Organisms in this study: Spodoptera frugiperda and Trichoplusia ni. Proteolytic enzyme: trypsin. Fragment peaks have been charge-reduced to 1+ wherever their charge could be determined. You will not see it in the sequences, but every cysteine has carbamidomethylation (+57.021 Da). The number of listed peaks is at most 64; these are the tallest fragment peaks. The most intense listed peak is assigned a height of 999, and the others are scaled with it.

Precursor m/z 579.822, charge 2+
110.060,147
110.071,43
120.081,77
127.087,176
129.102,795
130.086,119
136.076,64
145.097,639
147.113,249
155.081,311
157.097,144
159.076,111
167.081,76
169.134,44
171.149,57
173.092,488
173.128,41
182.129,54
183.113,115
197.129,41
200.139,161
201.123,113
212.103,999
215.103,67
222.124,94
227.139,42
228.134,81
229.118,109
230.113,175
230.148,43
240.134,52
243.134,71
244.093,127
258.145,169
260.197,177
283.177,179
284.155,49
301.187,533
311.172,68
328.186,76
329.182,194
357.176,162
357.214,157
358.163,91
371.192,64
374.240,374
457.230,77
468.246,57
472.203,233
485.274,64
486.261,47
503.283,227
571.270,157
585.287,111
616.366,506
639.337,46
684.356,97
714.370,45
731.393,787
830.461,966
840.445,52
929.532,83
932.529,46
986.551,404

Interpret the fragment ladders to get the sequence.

With m/z 579.822 and charge 2+, the precursor has a neutral mass of 1157.629 Da.

From the C-terminus, the y series, with water plus one proton (19.018) as its origin:
y1 147.113: +128.095 = K
y2 260.197: +113.084 = L/I
y3 374.240: +114.043 = N
y4 503.283: +129.043 = E
y5 616.366: +113.083 = L/I
y6 731.393: +115.027 = D
y7 830.461: +99.068 = V
y8 929.532: +99.071 = V
y9 986.551: +57.019 = G
How far from the last y ion to MH+? 172.09 = tentatively A + T, order unknown

Here is the b series, read from the N-terminus and starting from a proton (1.007):
b2 173.092: +172.085 = tentatively A + T, order unknown
b3 230.113: +57.021 = G
b4 329.182: +99.069 = V

So far the sequence reads <gap 172.085>GVVDLENLK, with masses in place of the unread parts. I and L are not distinguished.

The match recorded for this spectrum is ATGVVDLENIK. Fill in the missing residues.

172.085 Da is AT, whose residues add up to 172.085.
Peptide mass: 1157.629 Da (calculated).

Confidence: firm, 99%
Fragment assignments: y1-H2O 129.102, y1-NH3 130.086, a2 145.097, y1 147.113, b2-H2O 155.081, int GV 157.097, int TG 159.076, b2 173.092, int NI-CO 200.139, int DL-CO 201.123, b3-H2O 212.103, int VD 215.103, int NI 228.134, int DL 229.118, b3 230.113, int TGV-H2O 240.134, int LE 243.134, int EN 244.093, int TGV 258.145, y2 260.197, a4 301.187, b4-H2O 311.172, int VDL 328.186, b4 329.182, int LEN 357.176, y3-NH3 357.214, int DLE 358.163, int GVVD 371.192, y3 374.240, int VDLE 457.230, int DLEN 472.203, y4-H2O 485.274, y4 503.283, y5 616.366, y6-NH3 714.370, y6 731.393, y7 830.461, y8 929.532, y9 986.551